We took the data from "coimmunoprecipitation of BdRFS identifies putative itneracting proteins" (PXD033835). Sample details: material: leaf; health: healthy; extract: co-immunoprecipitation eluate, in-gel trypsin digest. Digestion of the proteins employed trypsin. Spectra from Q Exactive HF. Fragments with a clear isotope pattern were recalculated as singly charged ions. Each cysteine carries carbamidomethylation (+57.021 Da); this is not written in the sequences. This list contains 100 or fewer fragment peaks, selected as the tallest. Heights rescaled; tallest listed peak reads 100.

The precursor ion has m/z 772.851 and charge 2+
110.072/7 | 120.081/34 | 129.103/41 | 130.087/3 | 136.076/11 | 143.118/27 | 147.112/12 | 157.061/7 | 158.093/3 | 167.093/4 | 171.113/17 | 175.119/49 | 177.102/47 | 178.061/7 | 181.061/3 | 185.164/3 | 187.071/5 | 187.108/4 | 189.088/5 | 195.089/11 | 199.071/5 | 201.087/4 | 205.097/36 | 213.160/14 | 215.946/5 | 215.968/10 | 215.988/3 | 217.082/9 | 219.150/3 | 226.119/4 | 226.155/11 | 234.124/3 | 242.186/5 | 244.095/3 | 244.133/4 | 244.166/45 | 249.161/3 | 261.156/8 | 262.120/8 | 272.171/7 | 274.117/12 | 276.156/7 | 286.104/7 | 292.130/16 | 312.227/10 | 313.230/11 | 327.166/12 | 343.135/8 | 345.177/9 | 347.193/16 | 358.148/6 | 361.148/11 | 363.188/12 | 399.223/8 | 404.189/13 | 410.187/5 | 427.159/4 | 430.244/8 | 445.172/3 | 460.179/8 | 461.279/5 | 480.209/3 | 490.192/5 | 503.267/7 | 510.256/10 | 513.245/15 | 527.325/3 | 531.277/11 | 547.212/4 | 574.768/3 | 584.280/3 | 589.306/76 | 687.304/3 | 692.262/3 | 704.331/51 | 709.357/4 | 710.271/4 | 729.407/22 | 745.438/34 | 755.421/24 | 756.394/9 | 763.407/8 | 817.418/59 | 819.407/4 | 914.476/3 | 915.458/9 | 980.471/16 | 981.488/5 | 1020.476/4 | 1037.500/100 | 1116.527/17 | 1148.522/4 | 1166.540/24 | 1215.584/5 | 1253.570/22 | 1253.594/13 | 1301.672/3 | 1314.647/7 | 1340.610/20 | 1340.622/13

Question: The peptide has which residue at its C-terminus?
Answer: Arginine, R.

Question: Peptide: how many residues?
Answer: It has 14 residues.

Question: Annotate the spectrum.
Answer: 175.119 [y1] | 404.189 [y3] | 589.306 [y5] | 704.331 [y6] | 817.418 [y7] | 980.471 [y8] | 1037.500 [y9] | 1166.540 [y10] | 1253.570 [y11] | 1340.610 [y12] | 205.097 [b2] | 292.130 [b3] | 158.093 [y1-NH3] | 687.304 [y6-NH3] | 1020.476 [y9-NH3] | 1148.522 [y10-H2O] | 574.768 [y10-H2O^2+] | 274.117 [b3-H2O] | 361.148 [b4-H2O] | 490.192 [b5-H2O] | 547.212 [b6-H2O] | 710.271 [b7-H2O] | 177.102 [a2] | 187.071 [internal-EG] | 189.088 [internal-SE-CO] | 199.071 [internal-SE-H2O] | 217.082 [internal-SE] | 120.081 [F immonium] | 136.076 [Y immonium]

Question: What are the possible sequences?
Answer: GFSSEGYIDGKNDR
Probability: 99%

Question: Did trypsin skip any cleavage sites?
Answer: 1 left uncut: after K11.

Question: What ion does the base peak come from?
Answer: The ion y9 gives the peak at m/z 1037.500; it corresponds to the last 9 residues (GYIDGKNDR), charge 1+.